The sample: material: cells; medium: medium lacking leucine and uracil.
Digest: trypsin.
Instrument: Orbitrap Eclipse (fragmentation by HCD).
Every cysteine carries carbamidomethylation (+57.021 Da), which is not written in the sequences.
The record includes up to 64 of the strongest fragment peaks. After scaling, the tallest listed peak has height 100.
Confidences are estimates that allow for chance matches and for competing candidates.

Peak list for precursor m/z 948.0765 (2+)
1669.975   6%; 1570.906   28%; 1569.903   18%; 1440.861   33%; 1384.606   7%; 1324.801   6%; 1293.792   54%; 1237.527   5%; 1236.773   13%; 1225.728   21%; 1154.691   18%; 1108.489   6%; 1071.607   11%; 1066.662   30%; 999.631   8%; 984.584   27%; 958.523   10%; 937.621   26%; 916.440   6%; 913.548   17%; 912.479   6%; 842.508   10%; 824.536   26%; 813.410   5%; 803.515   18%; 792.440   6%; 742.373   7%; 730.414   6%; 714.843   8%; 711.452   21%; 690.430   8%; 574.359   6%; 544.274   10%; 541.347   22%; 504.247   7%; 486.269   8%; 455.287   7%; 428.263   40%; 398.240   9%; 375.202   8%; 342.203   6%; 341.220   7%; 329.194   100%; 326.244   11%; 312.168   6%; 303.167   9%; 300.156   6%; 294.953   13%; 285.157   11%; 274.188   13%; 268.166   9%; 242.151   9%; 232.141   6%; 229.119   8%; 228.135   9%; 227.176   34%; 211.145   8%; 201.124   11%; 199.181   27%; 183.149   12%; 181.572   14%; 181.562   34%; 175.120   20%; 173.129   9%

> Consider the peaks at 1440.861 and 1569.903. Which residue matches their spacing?
Peak-to-peak difference 129.042; matches glutamate (E), residue mass 129.043.

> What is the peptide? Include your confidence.
LLVEFGK[+42.0106]EILK[+42.0106]IVPGR
Confidence: 90%

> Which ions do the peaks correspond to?
y3 329.194 | y11 1293.792 | y4 428.263 | b2 227.176 | y12 1440.861 | y9 1066.662 | y13 M+1 1570.906 | a2 199.181 | y7 824.536 | y8 937.621 | y5 541.347 | y6 711.452 | y1 175.120 | y13 1569.903 | y10 1236.773 | b3 326.244 | b9 1071.607 | internal-VE-CO 201.124 | b8 958.523 | internal-GK[+42.0106] 228.135 | internal-VE 229.119 | internal-FGK[+42.0106] 375.202 | internal-EFGK[+42.0106] 504.247 | b4 455.287 | internal-K[+42.0106]E 300.156 | y3-NH3 312.168 | internal-LVE 342.203 | y2 232.141

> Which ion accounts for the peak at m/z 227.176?
At m/z 227.176 the ion is b2, which denotes the first 2 residues (LL), charge 1+.